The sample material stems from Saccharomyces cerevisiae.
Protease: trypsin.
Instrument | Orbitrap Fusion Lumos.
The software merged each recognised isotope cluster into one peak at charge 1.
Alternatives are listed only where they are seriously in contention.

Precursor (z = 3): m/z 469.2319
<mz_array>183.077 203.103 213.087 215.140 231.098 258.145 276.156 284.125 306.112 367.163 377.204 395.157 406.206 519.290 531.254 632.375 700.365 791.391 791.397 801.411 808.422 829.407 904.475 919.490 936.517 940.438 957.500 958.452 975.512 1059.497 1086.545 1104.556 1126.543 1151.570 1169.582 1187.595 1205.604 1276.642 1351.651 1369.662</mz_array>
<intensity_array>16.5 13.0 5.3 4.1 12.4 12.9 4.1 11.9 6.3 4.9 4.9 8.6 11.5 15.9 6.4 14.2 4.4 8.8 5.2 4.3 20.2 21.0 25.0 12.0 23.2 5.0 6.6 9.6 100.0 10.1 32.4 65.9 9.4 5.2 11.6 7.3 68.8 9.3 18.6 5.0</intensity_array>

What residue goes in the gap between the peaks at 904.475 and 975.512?
The match is alanine (A): gap 71.037, residue mass 71.037.

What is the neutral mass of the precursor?
1404.674 Da, which is the difference m/z − 1.00728 multiplied by 3.

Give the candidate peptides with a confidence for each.
EATEALREETEK
Certainty: firm

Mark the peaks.
| m/z | ion |
|---|---|
| 183.077 | b2-H2O |
| 203.103 | TE-CO internal |
| 213.087 | TE-H2O internal |
| 231.098 | TE internal |
| 258.145 | y2-H2O |
| 276.156 | y2 |
| 284.125 | b3-H2O |
| 377.204 | y3 |
| 791.391 | y6 |
| 904.475 | y7 |
| 957.500 | y8-H2O |
| 975.512 | y8 |
| 1086.545 | y9-H2O |
| 1104.556 | y9 |
| 1187.595 | y10-H2O |
| 1205.604 | y10 |
| 1276.642 | y11 |

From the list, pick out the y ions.
y2, y3, y6, y7, y8, y9, y10 and y11.

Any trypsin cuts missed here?
1, C-terminal to R7.